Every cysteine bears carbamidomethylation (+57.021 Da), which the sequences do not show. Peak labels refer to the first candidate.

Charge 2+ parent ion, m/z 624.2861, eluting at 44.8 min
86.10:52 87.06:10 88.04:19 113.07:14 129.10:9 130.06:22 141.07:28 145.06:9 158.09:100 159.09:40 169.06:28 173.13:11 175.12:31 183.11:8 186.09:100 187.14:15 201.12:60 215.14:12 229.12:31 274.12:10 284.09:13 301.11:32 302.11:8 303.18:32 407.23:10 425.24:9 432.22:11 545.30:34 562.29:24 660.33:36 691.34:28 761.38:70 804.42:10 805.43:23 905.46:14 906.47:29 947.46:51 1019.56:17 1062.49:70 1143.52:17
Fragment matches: 86.10 = immonium L/I, 87.06 = a1, 88.04 = immonium D, 158.09 = a2, 159.09 = immonium W, 169.06 = b2-NH3, 175.12 = y1, 186.09 = b2, 274.12 = int(DW-CO), 284.09 = b3-NH3, 301.11 = b3, 302.11 = int(DW), 303.18 = y2, 432.22 = y3, 545.30 = y4, 660.33 = y5, 761.38 = y6, 947.46 = y7, 1062.49 = y8
Call: NADWTDIEQR (99%)
Mods: none
Elemental formula: C52H78N16O20
Mass error: -0.1 ppm
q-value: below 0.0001
Neutral mass: 1246.558 Da
Stretches of unproven order: N1-A2
Likely also present: EVLTIEGSVGSR (2+), giving 229.12 = b2, 562.29 = y6, 691.34 = y7, 804.42 = y8, 905.46 = y9

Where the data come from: organism=Microbacterium sp. Recorded for this sample: strain: HG3. The protease used was trypsin. Acquisition instrument: Q Exactive HF.